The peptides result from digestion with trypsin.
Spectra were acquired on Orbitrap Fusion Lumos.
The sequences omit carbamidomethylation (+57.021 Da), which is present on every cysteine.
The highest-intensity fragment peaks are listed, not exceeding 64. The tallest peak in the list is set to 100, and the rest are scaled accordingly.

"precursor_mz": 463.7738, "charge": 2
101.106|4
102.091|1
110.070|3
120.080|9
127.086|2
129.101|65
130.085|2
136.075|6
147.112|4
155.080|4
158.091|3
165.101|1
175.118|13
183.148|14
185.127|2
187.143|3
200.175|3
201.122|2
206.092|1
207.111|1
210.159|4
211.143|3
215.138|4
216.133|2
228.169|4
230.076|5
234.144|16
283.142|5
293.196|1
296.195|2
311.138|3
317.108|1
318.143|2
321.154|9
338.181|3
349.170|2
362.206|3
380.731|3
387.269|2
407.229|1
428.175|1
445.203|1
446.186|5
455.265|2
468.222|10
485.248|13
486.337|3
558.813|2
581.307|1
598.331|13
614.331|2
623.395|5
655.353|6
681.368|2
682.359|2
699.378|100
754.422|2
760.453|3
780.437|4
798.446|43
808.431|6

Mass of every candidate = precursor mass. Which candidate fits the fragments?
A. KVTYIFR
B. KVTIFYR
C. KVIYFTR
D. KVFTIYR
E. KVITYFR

B

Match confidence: confident, 99%
Peak assignments:
175.118 y1 +R
338.181 y2 +Y
485.248 y3 +F
598.331 y4 +I
699.378 y5 +T
798.446 y6 +V
228.169 b2 +KV
158.091 y1-NH3
321.154 y2-NH3
468.222 y3-NH3
581.307 y4-NH3
681.368 y5-H2O
780.437 y6-H2O
210.159 b2-H2O
211.143 b2-NH3
101.106 a1
200.175 a2
455.265 precursor-NH3^2+
187.143 TI-CO internal
201.122 VT internal
215.138 TI internal
283.142 FY-CO internal
311.138 FY internal
362.206 TIF internal
120.080 imm(F)
136.075 imm(Y)
Probable second peptide in the scan: FQDQLHHVLVR (3+, m/z 464.59): y3 387.269, y4 486.337, y5 623.395, y6 760.453